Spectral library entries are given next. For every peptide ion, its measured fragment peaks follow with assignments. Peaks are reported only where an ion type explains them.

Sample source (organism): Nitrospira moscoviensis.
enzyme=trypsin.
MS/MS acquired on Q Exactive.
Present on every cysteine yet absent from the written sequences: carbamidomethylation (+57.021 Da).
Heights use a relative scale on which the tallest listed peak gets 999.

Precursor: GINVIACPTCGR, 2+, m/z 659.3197
112.087  137 Imm-R-NH3 | 143.117  278 a2
171.112  476 b2 | 175.118  215 y1
186.123  498 internal-NV-CO | 214.117  205 internal-NV
285.154  999 b3 | 356.228  288 a4
384.222  156 b4 | 590.269  310 y5
750.296  386 y6 | 821.335  883 y7
934.419  544 y8
Est. probability: 0.99